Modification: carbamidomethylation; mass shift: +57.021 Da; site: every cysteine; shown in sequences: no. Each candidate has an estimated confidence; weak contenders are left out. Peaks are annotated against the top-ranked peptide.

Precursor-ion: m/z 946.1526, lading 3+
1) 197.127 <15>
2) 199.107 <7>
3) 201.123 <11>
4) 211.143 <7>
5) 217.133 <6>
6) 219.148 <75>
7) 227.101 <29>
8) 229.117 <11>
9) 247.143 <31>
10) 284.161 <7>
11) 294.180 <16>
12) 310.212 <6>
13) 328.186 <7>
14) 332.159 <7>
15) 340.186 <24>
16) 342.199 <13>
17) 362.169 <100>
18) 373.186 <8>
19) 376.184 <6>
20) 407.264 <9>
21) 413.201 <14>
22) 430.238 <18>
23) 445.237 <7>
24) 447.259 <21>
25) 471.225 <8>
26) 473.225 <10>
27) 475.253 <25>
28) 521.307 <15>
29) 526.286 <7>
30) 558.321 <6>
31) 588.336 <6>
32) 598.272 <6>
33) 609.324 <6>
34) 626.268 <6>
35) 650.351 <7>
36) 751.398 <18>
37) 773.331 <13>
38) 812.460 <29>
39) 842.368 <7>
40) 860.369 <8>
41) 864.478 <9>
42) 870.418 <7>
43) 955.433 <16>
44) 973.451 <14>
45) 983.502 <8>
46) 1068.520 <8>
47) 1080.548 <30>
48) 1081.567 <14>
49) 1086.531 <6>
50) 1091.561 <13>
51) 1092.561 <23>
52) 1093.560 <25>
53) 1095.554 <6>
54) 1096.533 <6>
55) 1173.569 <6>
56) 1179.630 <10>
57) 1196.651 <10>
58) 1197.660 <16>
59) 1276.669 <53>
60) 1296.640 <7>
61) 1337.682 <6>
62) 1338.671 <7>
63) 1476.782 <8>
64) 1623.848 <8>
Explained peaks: 197.13 is internal-PV, 201.12 is internal-SI, 211.14 is internal-IP, 219.15 is a2, 229.12 is internal-DL, 247.14 is b2, 284.16 is internal-PVS, 294.18 is y2, 310.21 is internal-IPV, 328.19 is internal-VDL, 342.20 is internal-DLI, 362.17 is b3, 407.26 is y3, 413.20 is internal-PVSE, 447.26 is a4, 473.23 is internal-ELTE, 475.25 is b4, 521.31 is y4, 526.29 is internal-PVSEL, 588.34 is b5, 650.35 is y5, 751.40 is y6, 864.48 is y7, 1080.55 is y9, 1179.63 is y10, 1276.67 is y11, 1476.78 is y13, 1623.85 is y14
Best hit: FVDLIGTW(ox)QHFSIPVSELTENLFK
Conf.: 65%
Lower-ranked matches: FVDLIGTWQH(ox)FSIPVSELTENLFK 5%
Positional isomers that this scan does not fully resolve.
Neutral mass: 2835.436 Da

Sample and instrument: Species sampled: Nitrospira moscoviensis. Recorded for this sample: run type: fraction series; strain: M-1; genome: NZ_CP011801.1; material: cells; medium: NOB mineral salts medium with nitrite; setting: membrane bioreactor, steady state; extract: soluble protein fraction, high pH reversed-phase fractionated; fraction: high pH fraction 8. The digesting enzyme was trypsin. Spectra from Q Exactive.